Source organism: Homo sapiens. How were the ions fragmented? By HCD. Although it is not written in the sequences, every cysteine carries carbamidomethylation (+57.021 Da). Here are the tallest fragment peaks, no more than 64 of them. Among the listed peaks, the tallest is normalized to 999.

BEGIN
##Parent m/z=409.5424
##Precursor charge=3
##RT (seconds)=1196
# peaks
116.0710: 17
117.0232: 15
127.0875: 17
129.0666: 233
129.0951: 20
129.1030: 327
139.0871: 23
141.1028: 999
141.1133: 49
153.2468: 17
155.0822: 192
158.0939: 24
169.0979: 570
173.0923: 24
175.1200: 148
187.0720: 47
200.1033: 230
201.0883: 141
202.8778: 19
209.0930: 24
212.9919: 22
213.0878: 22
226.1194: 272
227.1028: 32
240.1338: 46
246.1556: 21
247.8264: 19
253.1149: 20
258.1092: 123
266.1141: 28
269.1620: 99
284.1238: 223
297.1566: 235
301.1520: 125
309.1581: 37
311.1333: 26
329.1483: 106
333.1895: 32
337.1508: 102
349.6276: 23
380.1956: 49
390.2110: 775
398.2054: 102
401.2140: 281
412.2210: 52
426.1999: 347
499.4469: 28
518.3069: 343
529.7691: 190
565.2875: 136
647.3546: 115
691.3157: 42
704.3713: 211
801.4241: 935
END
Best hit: PAGAEPGEKGSAR
Match confidence: almost certain
Modifications: none | From protein: Jupiter microtubule associated homolog 2 (JPT2, Q9H910) | Observed mass: 1225.605 Da | Residues the ladder does not order: none
Peaks accounted for:
127.09,PG-CO internal
129.07,AG internal
141.10,a2
155.08,PG internal
158.09,y1-NH3
169.10,b2
173.09,AE-CO internal
175.12,y1
187.07,GE internal
200.10,AGA internal
201.09,AE internal
209.09,EP-H2O internal
226.12,b3
227.10,EP internal
246.16,y2
258.11,GAE internal
266.11,EPG-H2O internal
269.16,a4
284.12,EPG internal
297.16,b4
329.15,AGAE internal
333.19,y3
390.21,y4
398.21,a5
401.21,y8^2+
412.22,PGEK internal
426.20,b5
518.31,y5
529.77,y11^2+
565.29,y12^2+
647.35,y6
704.37,y7
801.42,y8